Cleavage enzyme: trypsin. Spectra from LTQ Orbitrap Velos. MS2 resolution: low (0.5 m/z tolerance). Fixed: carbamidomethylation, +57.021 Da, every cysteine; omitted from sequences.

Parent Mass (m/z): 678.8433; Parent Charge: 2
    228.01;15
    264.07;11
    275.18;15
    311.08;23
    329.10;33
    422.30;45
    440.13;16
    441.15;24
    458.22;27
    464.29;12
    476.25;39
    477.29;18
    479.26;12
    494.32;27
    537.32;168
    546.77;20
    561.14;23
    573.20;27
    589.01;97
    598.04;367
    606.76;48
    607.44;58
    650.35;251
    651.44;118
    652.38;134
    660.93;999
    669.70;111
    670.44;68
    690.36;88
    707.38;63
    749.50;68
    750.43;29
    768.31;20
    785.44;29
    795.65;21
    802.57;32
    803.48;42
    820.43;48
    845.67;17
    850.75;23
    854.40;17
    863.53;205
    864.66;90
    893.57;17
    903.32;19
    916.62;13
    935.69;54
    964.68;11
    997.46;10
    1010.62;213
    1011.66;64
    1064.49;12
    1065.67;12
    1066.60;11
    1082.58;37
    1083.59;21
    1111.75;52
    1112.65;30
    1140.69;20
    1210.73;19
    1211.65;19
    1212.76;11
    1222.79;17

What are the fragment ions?
y4 = 422.30; y5 +D = 537.32; y7 +VL = 749.50; y8 +N = 863.53; y9 +F = 1010.62; b5 = 494.32; b7 +NV = 707.38; b8 +L = 820.43; b10 +DF = 1082.58; y11-H2O^2 = 598.04; b4-H2O = 329.10; b5-H2O = 476.25; b7-NH3 = 690.36; b8-H2O = 802.57; b8-NH3 = 803.48; y6 or y12^2 = 650.35; parent-H2O^2 = 669.70; y7 isotope = 750.43; y8 isotope = 864.66; y9 isotope = 1011.66; b10 isotope = 1083.59

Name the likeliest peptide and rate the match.
GSTTFNVLDFGAK (99%)

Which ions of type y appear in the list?
y4, y5, y7, y8 and y9.

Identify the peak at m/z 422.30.
The m/z 422.30 peak is y4, meaning the last 4 residues (FGAK), charge 1+.

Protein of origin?
Polygalacturonase (POPTR_008G189200, B9HLT0, Populus trichocarpa), residues 98 to 110; the same sequence is also encoded elsewhere (other genes: 2).

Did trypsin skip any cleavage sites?
The peptide contains none.